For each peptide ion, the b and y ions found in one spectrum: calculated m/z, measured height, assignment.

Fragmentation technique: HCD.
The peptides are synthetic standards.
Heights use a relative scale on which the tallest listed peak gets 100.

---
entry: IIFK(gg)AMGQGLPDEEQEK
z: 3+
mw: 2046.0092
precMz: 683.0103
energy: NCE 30
Mz: [874.379, 437.693, 227.175, 662.299, 777.326, 910.928, 1044.484, 1060.561, 822.409, 147.113, 533.257, 837.394, 1229.564, 1431.642, 404.214, 276.155, 494.235, 987.463, 1360.605, 687.419, 818.459, 967.470, 1173.645, 374.244]
h: [100, 37, 19, 11, 11, 11, 10, 9, 7, 6, 5, 5, 5, 5, 4, 3, 3, 3, 3, 2, 2, 2, 2, 1]
label: ["y7", "y7++", "b2", "y5", "y6", "y15++", "y9", "b9", "b14++", "y1", "y4", "y14++", "y11", "y13", "y3", "y2", "y8++", "y8", "y12", "b5", "b6", "y16++", "b10", "b3"]

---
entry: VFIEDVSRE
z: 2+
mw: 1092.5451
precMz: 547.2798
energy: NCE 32
Mz: [847.416, 734.332, 247.144, 605.289, 490.262, 994.484, 391.194, 946.499, 304.162, 303.148, 360.228, 424.211, 473.753, 489.271, 497.746]
h: [100, 81, 47, 39, 23, 23, 10, 9, 3, 2, 2, 2, 2, 2, 2]
label: ["y7", "y6", "b2", "y5", "y4", "y8", "y3", "b8", "y2", "y5++", "b3", "y7++", "b8++", "b4", "y8++"]

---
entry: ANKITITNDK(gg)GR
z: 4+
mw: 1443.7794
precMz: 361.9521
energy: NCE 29
Mz: [232.140, 589.305, 474.278, 703.348, 804.396, 528.314, 427.266, 175.119, 314.182, 295.156, 402.702, 186.087, 352.178, 264.661, 641.398]
h: [100, 85, 63, 51, 47, 46, 27, 23, 17, 14, 13, 11, 8, 6, 6]
label: ["y2", "y4", "y3", "y5", "y6", "b5", "b4", "y1", "b3", "y4++", "y6++", "b2", "y5++", "b5++", "b6"]

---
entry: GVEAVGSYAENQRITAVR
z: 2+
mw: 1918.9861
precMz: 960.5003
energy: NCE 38
Mz: [286.140, 175.119, 157.097, 357.177, 817.934, 446.272, 559.356, 345.224, 732.881, 782.416, 274.187, 660.855, 704.371, 882.455, 456.245, 957.559, 1464.755, 1361.644, 579.323, 600.299, 543.804]
h: [100, 96, 83, 82, 31, 22, 20, 12, 10, 9, 8, 8, 7, 7, 6, 6, 5, 3, 2, 2, 1]
label: ["b3", "y1", "b2", "b4", "y15++", "y4", "y5", "y3", "y13++", "y14++", "y2", "y11++", "y12++", "y16++", "b5", "y8", "y13", "b13", "y10++", "b7", "y9++"]

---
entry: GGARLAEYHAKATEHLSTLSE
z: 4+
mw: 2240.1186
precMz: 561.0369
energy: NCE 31
Mz: [148.060, 235.092, 569.297, 598.308, 631.990, 531.602, 655.352, 698.696, 669.685, 478.241, 513.759, 796.900, 577.807, 818.416, 853.442, 613.325, 649.340, 728.371, 896.958, 947.482, 955.474]
h: [100, 69, 50, 38, 37, 29, 20, 18, 17, 15, 13, 12, 6, 6, 6, 4, 3, 3, 2, 2, 1]
label: ["y1", "y2", "b16+++", "b17+++", "b18+++", "b15+++", "b7", "b20+++", "b19+++", "b9++", "b10++", "b15++", "b11++", "b8", "b16++", "b12++", "y6", "b14++", "b17++", "b18++", "b9"]

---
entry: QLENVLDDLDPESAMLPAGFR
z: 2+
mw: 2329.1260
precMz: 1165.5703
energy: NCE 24
Mz: [547.299, 1175.588, 1290.615, 1155.553, 1633.753, 1746.837, 584.304, 660.383, 791.423, 949.492, 1783.842, 1518.726, 175.119, 242.150, 812.415, 862.460, 1403.699, 379.209, 485.235, 697.388, 1040.526, 1101.541]
h: [100, 84, 30, 27, 23, 23, 20, 16, 16, 12, 12, 9, 7, 7, 7, 7, 7, 5, 5, 5, 5, 5]
label: ["y5", "y11", "y12", "b10", "y15", "y16", "b5", "y6", "y7", "y9", "b16", "y14", "y1", "b2", "b7", "y8", "y13", "y3", "b4", "b6", "b9", "y20++"]

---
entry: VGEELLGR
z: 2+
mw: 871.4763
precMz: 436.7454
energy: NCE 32
Mz: [773.415, 587.351, 458.309, 716.394, 345.224, 157.097, 175.119, 232.140, 286.140, 698.372, 415.182]
h: [100, 32, 26, 23, 19, 16, 16, 16, 4, 4, 2]
label: ["y7", "y5", "y4", "y6", "y3", "b2", "y1", "y2", "b3", "b7", "b4"]

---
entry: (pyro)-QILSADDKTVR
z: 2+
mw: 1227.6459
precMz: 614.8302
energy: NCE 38
Mz: [891.453, 503.330, 446.230, 733.384, 618.357, 804.421, 175.119, 375.235, 402.714, 338.207, 367.196, 309.682, 425.239, 274.187, 502.772, 1004.537, 225.123]
h: [100, 82, 69, 62, 60, 58, 52, 41, 33, 29, 25, 20, 17, 16, 16, 13, 10]
label: ["y8", "y4", "y8++", "y6", "y5", "y7", "y1", "y3", "y7++", "b3", "y6++", "y5++", "b4", "y2", "y9++", "y9", "b2"]

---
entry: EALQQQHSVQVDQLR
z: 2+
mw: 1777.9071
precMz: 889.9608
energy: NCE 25
Mz: [944.516, 1081.575, 416.262, 789.921, 758.416, 1209.633, 531.289, 733.379, 835.406, 857.484, 1337.692, 175.119, 630.357, 669.350, 825.440, 922.438, 1021.506, 1363.660, 442.230, 570.288, 698.347, 1149.565, 1248.633]
h: [100, 100, 71, 71, 57, 57, 43, 43, 43, 43, 43, 29, 29, 29, 29, 29, 29, 29, 14, 14, 14, 14, 14]
label: ["y8", "y9", "y3", "y13++", "y6", "y10", "y4", "y12++", "b7", "y7", "y11", "y1", "y5", "y11++", "y14++", "b8", "b9", "b12", "b4", "b5", "b6", "b10", "b11"]

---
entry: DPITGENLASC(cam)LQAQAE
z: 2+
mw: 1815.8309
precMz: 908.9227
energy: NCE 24
Mz: [911.447, 840.410, 347.156, 148.060, 418.193, 219.098, 326.171, 427.219, 613.283, 906.399, 998.479, 1158.510, 1271.594, 546.252, 727.326, 1399.652]
h: [100, 71, 57, 43, 43, 29, 29, 29, 29, 29, 29, 29, 29, 14, 14, 14]
label: ["b9", "b8", "y3", "y1", "y4", "y2", "b3", "b4", "b6", "y8", "b10", "b11", "b12", "y5", "b7", "b13"]

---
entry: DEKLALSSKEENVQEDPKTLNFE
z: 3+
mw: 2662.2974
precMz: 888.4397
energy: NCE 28
Mz: [848.451, 295.129, 908.434, 486.256, 557.293, 670.377, 1089.532, 148.060, 373.172, 722.370, 850.921, 1054.013, 1146.074, 245.077, 757.409, 786.399, 963.478, 1092.521, 1128.074, 1185.095]
h: [100, 50, 50, 40, 30, 30, 30, 20, 20, 20, 20, 20, 20, 10, 10, 10, 10, 10, 10, 10]
label: ["y7", "y2", "b16++", "b4", "b5", "b6", "y19++", "y1", "b3", "b13++", "b15++", "y18++", "y20++", "b2", "b7", "b14++", "y8", "y9", "b20++", "b21++"]

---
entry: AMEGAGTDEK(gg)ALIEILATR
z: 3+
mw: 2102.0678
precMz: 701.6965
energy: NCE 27
Mz: [702.414, 815.499, 886.481, 951.002, 460.288, 573.372, 347.204, 203.085, 928.583, 999.620, 822.452, 1288.584, 644.796, 1175.500, 276.167, 332.127, 857.970, 175.119, 460.186, 588.253, 743.417, 793.941, 389.149, 408.253, 517.208, 765.859, 618.255, 621.382, 862.325, 1241.758, 685.904]
h: [100, 59, 43, 42, 41, 41, 34, 27, 23, 21, 19, 12, 10, 10, 9, 9, 9, 8, 8, 7, 6, 6, 5, 5, 5, 5, 3, 3, 3, 3, 2]
label: ["y6", "y7", "y16++", "y17++", "y4", "y5", "y3", "b2", "y8", "y9", "y14++", "b12", "b12++", "b11", "y2", "b3", "y15++", "y1", "b5", "b11++", "y12++", "y13++", "b4", "y7++", "b6", "b14++", "b7", "y10++", "b9", "y10", "y11++"]

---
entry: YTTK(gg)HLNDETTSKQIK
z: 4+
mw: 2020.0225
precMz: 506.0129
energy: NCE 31
Mz: [619.994, 586.311, 582.299, 707.370, 603.382, 265.118, 704.430, 403.243, 638.841, 147.113, 805.478, 467.764, 552.629, 352.719, 516.350, 525.277, 828.439, 388.255, 471.916, 608.783, 260.197, 302.195, 544.262, 745.363, 934.520, 373.185, 1049.547, 426.230, 545.265, 1163.590, 429.727, 486.749, 659.307, 817.394, 881.424, 258.679, 269.164]
h: [100, 93, 47, 46, 32, 30, 30, 27, 27, 25, 21, 16, 15, 14, 11, 11, 11, 10, 9, 9, 8, 8, 6, 5, 5, 4, 4, 3, 3, 3, 2, 2, 2, 2, 2, 1, 1]
label: ["y15+++", "y14+++", "y10++", "y12++", "y5", "b2", "y6", "y7++", "y11++", "y1", "y7", "y8++", "y13+++", "y6++", "y4", "y9++", "y13++", "y3", "y12+++", "b9++", "y2", "y5++", "b8++", "b5", "y8", "b5++", "y9", "y11+++", "b13+++", "y10", "b6++", "b7++", "b10++", "b13++", "b14++", "y4++", "y7+++"]

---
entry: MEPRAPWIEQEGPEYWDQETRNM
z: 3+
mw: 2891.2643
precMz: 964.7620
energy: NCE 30
Mz: [893.378, 1079.458, 778.351, 981.497, 521.250, 1110.540, 868.413, 1242.521, 261.090, 734.812, 1367.641, 1525.638, 650.293, 1424.663, 420.202, 1468.616, 585.281, 1238.599, 1316.598, 514.244, 763.322, 555.774, 619.803, 264.101, 491.252, 1371.563, 684.324, 1654.680, 712.835, 447.193, 825.883, 682.334, 1315.092, 150.058, 621.764, 907.414, 434.710, 540.232, 1650.758, 1000.454, 1782.739, 341.671, 827.844, 1813.821]
h: [100, 94, 73, 65, 60, 53, 51, 50, 42, 40, 38, 38, 37, 37, 33, 33, 29, 22, 21, 20, 14, 13, 13, 12, 11, 11, 10, 10, 9, 8, 8, 7, 6, 5, 5, 5, 4, 4, 4, 3, 3, 2, 2, 2]
label: ["y7", "y8", "y6", "b8", "y4", "b9", "b7", "y9", "b2", "y11++", "b11", "y12", "y5", "b12", "y3", "y11", "b5", "b10", "y21++", "b4", "y12++", "b9++", "b10++", "y2", "b8++", "y10", "b11++", "y13", "b12++", "y7++", "b14++", "b6", "b21++", "y1", "y9++", "b15++", "b7++", "y8++", "b14", "b16++", "y14", "b6++", "y13++", "b15"]